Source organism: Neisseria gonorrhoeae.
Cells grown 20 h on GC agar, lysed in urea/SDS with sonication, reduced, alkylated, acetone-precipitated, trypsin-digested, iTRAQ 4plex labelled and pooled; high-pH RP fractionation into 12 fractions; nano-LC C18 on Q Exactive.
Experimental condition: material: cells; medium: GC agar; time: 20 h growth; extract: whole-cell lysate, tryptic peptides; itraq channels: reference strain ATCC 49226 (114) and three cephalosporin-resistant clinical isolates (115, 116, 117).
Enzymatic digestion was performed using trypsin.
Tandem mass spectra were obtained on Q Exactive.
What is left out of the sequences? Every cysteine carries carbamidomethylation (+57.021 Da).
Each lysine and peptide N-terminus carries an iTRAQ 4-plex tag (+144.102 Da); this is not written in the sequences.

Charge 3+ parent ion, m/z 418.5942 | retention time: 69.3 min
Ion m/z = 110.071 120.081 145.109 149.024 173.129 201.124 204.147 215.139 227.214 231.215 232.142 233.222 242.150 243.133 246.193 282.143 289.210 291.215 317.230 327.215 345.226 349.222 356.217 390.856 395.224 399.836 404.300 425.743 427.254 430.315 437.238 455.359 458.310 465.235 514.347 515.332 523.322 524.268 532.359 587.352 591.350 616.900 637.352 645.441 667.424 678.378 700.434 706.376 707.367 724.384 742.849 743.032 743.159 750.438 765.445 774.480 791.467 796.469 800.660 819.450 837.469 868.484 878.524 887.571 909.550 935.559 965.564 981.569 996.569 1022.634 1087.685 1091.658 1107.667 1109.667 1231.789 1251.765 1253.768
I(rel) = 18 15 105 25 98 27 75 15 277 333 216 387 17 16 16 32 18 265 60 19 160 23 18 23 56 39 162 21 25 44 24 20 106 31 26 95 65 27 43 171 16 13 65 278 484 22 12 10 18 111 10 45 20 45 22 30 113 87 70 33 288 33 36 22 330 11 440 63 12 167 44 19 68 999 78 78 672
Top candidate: SILEIQLK and a sodium ion in place of a proton (+21.982 Da), position not fixed by the fragments
Match probability: 0.90
Observed mass: 1252.761 Da
Fragment annotation:
cleaved tag 145.109
a1 204.147
b1 232.142
y1 291.215
a2 317.230
b2-H2O 327.215
b2 345.226
y2 404.300
a3 430.315
b3 458.310
y3-H2O 514.347
y3-NH3 515.332
y3 532.359
y4 645.441
y5 796.469
y6 909.550
y7 1022.634
p 1253.768